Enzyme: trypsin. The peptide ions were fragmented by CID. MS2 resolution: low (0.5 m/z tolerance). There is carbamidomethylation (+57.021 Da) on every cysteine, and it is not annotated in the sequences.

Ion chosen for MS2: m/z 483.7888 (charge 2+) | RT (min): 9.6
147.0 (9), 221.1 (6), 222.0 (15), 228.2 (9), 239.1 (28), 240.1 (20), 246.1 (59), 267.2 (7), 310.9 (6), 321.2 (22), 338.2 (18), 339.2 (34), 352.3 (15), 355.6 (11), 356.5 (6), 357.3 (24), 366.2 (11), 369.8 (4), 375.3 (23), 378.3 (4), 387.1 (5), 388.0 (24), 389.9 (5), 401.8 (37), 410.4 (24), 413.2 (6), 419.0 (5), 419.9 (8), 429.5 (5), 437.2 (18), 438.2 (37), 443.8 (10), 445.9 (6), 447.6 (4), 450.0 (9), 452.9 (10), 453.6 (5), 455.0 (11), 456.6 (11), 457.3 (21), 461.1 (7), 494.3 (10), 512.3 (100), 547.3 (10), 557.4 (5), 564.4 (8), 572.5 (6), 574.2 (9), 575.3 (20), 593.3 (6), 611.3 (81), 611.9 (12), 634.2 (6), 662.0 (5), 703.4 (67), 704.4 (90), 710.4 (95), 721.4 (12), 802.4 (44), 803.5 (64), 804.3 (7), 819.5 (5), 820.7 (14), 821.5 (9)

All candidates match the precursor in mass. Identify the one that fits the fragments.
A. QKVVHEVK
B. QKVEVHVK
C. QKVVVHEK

The answer is A, QKVVHEVK.

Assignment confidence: 0.99
Annotation: 147.0 y1+, 246.1 y2+, 375.3 y3+, 512.3 y4+, 611.3 y5+, 710.4 y6+, 355.6 y6++, 419.9 y7++, 721.4 b6+, 593.3 y5-H2O+, 239.1 b2-H2O+, 338.2 b3-H2O+, 339.2 b3-NH3+, 437.2 b4-H2O+, 438.2 b4-NH3+, 574.2 b5-H2O+, 575.3 b5-NH3+, 703.4 b6-H2O+, 704.4 b6-NH3+, 802.4 b7-H2O+, 803.5 b7-NH3+, 564.4 a5+, 228.2 y2-H2O+ or b4++, 804.3 b7-NH3+ iso1